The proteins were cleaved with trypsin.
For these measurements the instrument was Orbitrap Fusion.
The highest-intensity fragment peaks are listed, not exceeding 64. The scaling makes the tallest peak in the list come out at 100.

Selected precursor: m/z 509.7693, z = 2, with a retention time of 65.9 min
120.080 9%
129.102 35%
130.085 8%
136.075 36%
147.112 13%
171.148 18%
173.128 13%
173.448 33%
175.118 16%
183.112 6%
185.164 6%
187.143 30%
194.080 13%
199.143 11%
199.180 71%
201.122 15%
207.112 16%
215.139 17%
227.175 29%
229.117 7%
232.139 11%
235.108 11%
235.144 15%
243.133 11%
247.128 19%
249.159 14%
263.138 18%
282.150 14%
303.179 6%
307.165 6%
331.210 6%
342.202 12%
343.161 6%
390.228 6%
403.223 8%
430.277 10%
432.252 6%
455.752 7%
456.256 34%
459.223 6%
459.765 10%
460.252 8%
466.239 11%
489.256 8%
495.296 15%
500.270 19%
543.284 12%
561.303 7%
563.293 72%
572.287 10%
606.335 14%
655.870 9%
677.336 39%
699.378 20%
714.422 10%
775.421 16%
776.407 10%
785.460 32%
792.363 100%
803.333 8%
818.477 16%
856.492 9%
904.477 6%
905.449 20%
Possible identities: {"ILDNPYAGR": "99%"}
Calculated monoisotopic mass: 1017.5243 Da
Matched intensity: 40%
Bonds covered: 8 of 8
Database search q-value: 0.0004
Protein: Glutamate synthase (Ferredoxin) (gltB, A0A3E2VDB1)
Protein positions: 1204-1212
Species: Enterocloster citroniae
Measured neutral mass: 1017.524 Da
Residues whose order the peaks leave open: none
Interpreted peaks: 175.118 (y1); 232.139 (y2); 303.179 (y3); 466.239 (y4); 563.293 (y5); 282.150 (y5 2+); 677.336 (y6); 792.363 (y7); 905.449 (y8); 227.175 (b2); 342.202 (b3); 199.180 (a2); 343.161 (int LDN); 136.075 (immonium Y)
Likely also present: YAAGNIVVGR [z=2] - 235.108 (b2); 331.210 (y3); 430.277 (y4); 714.422 (y7); 785.460 (y8)